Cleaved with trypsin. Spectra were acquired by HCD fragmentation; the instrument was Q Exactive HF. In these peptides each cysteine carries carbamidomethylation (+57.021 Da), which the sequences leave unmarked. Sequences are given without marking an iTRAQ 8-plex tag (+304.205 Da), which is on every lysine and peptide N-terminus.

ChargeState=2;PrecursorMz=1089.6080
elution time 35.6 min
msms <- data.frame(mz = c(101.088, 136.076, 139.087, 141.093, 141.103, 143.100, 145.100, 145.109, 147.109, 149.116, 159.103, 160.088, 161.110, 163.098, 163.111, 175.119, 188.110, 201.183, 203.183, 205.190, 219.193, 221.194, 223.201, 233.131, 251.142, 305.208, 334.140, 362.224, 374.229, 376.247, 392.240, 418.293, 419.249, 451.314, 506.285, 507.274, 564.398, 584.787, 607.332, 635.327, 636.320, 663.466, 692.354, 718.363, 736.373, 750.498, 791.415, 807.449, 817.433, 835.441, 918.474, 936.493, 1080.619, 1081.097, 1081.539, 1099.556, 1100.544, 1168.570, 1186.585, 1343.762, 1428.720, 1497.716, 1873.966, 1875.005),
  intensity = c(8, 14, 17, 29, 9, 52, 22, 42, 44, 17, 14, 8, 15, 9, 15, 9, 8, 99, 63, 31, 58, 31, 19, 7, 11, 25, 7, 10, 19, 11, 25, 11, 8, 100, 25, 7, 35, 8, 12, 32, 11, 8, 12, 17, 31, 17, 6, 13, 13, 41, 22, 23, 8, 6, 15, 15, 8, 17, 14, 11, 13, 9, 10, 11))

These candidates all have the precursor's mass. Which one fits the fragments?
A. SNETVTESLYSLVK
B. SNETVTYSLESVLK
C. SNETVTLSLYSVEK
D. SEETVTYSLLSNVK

Select B (SNETVTYSLESVLK). Tally of matched b and y ions: 11 for A, 14 for B, 8 for C and 2 for D.

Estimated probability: 0.99
Ion assignments:
| m/z | ion |
|---|---|
| 451.314 | y(1)+ |
| 835.441 | b(5)+ |
| 564.398 | y(2)+ |
| 635.327 | b(3)+ |
| 736.373 | b(4)+ |
| 305.208 | tag ion |
| 392.240 | b(1)+ |
| 506.285 | b(2)+ |
| 936.493 | b(6)+ |
| 918.474 | b(6)-H2O+ |
| 750.498 | y(4)+ |
| 718.363 | b(4)-H2O+ |
| 1168.570 | b(8)-H2O+ |
| 1081.539 | b(7)-H2O+ |
| 1099.556 | b(7)+ |
| 136.076 | imm(Y) |
| 1186.585 | b(8)+ |
| 1428.720 | b(10)+ |
| 817.433 | b(5)-H2O+ |
| 807.449 | a(5)+ |
| 607.332 | a(3)+ |
| 1343.762 | y(9)+ |
| 1497.716 | b(11)-H2O+ |
| 663.466 | y(3)+ |
| 1081.097 | prec-NH3++ |